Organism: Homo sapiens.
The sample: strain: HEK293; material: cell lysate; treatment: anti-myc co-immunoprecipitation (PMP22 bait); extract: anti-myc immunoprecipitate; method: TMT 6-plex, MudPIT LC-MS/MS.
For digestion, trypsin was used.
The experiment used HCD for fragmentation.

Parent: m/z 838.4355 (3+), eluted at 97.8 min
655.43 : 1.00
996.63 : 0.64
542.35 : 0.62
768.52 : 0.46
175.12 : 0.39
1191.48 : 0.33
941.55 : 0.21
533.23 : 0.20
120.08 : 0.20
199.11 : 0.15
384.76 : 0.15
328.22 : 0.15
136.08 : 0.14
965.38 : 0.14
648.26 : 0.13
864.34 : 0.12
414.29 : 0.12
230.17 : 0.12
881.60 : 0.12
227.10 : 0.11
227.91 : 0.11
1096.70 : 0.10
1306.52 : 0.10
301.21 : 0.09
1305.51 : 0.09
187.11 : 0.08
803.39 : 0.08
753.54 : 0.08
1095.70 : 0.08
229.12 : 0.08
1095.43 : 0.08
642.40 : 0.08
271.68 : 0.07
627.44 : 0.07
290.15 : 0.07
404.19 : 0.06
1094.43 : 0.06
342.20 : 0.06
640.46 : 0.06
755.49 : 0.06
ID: (tmt)-ALQLILDVLNPETSEDENDR (very high, 99%)
PTMs: a TMT 6/10/11-plex tag on the N-terminus; Molecular formula: C104[13C]4H178N27[15N]O40; Theoretical neutral mass: 2512.2860 Da; Cleavages seen: 18 of 19; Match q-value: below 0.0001; Protein's organism: Homo sapiens; Neutral mass: 2512.285 Da
Labelled peaks: y1 175.12, int PE-CO 199.11, int PE 227.10, int LD 229.12, whole tag 230.17, y2 290.15, b1 301.21, int ILD 342.20, y3 404.19, b2 414.29, y4 533.23, b3 542.35, a4 627.44, y5 648.26, b4 655.43, b5 768.52, y7 864.34, b6 881.60, y8 965.38, b7 996.63, y9 1094.43, y9 isotope 1095.43, b8 1095.70, b8 isotope 1096.70, y10 1191.48, y11 1305.51, y11 isotope 1306.52